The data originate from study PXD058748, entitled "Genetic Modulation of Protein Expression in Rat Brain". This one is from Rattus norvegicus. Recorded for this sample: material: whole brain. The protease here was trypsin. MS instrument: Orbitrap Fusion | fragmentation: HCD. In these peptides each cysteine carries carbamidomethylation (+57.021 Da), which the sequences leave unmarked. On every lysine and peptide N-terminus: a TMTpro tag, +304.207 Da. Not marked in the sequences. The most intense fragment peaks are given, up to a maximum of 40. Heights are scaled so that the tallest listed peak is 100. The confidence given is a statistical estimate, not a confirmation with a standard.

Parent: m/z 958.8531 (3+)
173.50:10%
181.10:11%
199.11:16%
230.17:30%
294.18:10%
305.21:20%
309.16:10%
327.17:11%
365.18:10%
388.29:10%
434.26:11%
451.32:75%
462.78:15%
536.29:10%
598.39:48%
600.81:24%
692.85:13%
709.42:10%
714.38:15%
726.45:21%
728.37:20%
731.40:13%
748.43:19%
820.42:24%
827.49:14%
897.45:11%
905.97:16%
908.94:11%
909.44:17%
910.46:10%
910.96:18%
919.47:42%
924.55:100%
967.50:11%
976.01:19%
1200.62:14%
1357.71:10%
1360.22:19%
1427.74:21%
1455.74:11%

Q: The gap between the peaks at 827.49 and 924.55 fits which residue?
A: Here the gap is 97.06, a match for proline (P) with its residue mass of 97.05.

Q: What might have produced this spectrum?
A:
#1 EASRPPEEPSAPSPTLPTQFK: 99%

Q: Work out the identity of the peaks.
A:
| m/z | ion |
|---|---|
| 451.32 | y1+ |
| 598.39 | y2+ |
| 726.45 | y3+ |
| 827.49 | y4+ |
| 924.55 | y5+ |
| 462.78 | y5++ |
| 434.26 | b1+ |
| 748.43 | b4+ |
| 536.29 | b7++ |
| 1200.62 | b8+ |
| 600.81 | b8++ |
| 692.85 | b10++ |
| 1455.74 | b11+ |
| 728.37 | b11++ |
| 820.42 | b13++ |
| 919.47 | b15++ |
| 976.01 | b16++ |
| 709.42 | y3-NH3+ |
| 731.40 | b4-NH3+ |
| 910.46 | b15-H2O++ |
| 967.50 | b16-NH3++ |
| 1427.74 | a11+ |
| 181.10 | internal-PT-H2O |
| 199.11 | internal-PT |
| 309.16 | internal-PTQ-H2O |
| 327.17 | internal-PTQ |
| 305.21 | intact tag |
| 910.96 | b15-H2O++ isotope |

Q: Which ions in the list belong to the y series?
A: y1, y2, y3, y4 and y5.

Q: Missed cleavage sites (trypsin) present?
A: Count: 0.

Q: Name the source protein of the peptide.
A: Wolf-Hirschhorn syndrome candidate 2 (Human) (Nelfa, Q5U2N1), residues 351 to 371.

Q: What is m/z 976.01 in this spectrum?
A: m/z 976.01 is labelled b16++, which refers to the first 16 residues (EASRPPEEPSAPSPTL), charge 2+.